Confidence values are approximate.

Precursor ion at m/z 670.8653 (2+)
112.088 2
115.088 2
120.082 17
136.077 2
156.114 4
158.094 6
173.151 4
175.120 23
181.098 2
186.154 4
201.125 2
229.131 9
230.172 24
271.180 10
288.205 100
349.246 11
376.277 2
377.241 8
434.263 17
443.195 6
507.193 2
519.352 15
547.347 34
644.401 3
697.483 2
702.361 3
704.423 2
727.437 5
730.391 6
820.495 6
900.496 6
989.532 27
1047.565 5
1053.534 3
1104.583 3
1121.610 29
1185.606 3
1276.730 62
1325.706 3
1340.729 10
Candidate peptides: {"[TMT6plex]-FGLPM[Oxidation]FDLR": "confident"}
Elemental formula: C60[13C]4H98N13[15N]O15S
Intensity explained: 68%
Backbone bonds with an ion: 6 of 8
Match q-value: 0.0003
Peptide ends: one end was not made by the enzyme
Fragment assignments:
* 112.088 = imm(R-NH3)
* 120.082 = imm(F)
* 158.094 = y1-NH3
* 175.120 = y1
* 230.172 = whole tag
* 271.180 = y2-NH3
* 288.205 = y2
* 349.246 = a1
* 377.241 = b1
* 434.263 = b2
* 507.193 = internal PM[Oxidation]FD
* 519.352 = a3
* 547.347 = b3
* 644.401 = b4
* 727.437 = b5-CH4SO
* 730.391 = y6-CH4SO
* 900.496 = y8-CH4SO
* 989.532 = b7-CH4SO
* 1053.534 = b7
* 1340.729 = prec

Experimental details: This sample is of Cupriavidus necator H16 origin. Sample details: strain: H16; material: cells. The peptides result from digestion with trypsin. Spectra were acquired on Q Exactive. These are deconvoluted peaks, so an ion of higher charge, the precursor included, can appear at its 1+ m/z.